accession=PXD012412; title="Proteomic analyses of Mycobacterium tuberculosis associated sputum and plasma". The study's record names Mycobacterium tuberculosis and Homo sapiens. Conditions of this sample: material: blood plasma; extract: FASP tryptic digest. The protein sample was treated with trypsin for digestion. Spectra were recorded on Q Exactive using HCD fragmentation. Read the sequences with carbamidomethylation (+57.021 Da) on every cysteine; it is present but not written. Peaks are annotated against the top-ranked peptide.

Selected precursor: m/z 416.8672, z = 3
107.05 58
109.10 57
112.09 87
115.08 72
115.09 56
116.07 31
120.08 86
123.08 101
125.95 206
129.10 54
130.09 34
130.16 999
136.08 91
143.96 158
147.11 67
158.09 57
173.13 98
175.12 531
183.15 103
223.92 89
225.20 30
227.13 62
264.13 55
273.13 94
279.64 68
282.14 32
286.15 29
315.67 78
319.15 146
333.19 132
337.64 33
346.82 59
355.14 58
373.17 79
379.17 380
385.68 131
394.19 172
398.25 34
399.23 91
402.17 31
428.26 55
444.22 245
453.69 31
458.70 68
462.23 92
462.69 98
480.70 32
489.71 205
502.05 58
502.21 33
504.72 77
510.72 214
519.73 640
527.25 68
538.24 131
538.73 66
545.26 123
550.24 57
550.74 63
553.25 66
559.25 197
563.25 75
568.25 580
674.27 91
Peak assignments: y1 (175.12); y3 (333.19); y4 (462.23); y9^2 (519.73); y9^3 (346.82); y10^2 (568.25); y10^3 (379.17); y1-NH3 (158.09); y4-H2O (444.22); y8-NH3^2 (462.69); y9-H2O^2 (510.72); y10-H2O^2 (559.25); a2 (183.15); R-NH3 immonium (112.09)
Peptide call: LPPNVVEESAR plus a calcium ion in place of two protons (+37.947 Da), site not determined
Confidence: 90%
Measured neutral mass: 1247.580 Da